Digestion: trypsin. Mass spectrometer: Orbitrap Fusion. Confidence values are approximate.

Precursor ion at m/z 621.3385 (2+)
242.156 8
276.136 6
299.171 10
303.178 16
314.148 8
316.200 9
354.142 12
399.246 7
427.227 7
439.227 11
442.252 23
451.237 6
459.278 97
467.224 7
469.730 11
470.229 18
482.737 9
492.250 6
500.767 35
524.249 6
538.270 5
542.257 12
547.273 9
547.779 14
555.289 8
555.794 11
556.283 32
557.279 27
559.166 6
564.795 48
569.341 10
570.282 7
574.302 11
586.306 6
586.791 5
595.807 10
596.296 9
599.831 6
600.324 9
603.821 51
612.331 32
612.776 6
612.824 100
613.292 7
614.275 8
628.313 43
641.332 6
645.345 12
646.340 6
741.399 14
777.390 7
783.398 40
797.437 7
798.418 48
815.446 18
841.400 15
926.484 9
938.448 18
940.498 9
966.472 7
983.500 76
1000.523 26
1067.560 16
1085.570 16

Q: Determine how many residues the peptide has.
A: Residue count: 11.

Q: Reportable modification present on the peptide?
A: None.

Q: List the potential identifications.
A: LQGQGIADQRR
ID confidence: very strong

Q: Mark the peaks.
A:
  299.171 b3
  314.148 int. QGQ
  427.227 b4
  442.252 y3-NH3
  459.278 y3
  467.224 b5-NH3
  492.250 y9-NH3++
  500.767 y9++
  555.794 y10-H2O++
  556.283 y10-NH3++
  557.279 y4-NH3
  564.795 y10++
  574.302 y4
  612.331 parent-H2O++
  612.824 parent-NH3++
  628.313 y5-NH3
  645.345 y5
  741.399 y6-NH3
  783.398 b8
  797.437 y7-H2O
  798.418 y7-NH3
  815.446 y7
  926.484 y8-NH3
  983.500 y9-NH3
  1000.523 y9
  1067.560 b10

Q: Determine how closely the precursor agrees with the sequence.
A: The theoretical value, m/z 621.3391, yields a relative error of -1.0 ppm.

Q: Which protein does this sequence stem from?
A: SPFH domain-containing protein (JJC05_08600, A0A8G0P6K9, Flavobacterium columnare), residues 210 to 220 (not unique: other genes encoding it, 8).

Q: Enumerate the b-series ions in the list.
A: b3, b4, b8 and b10.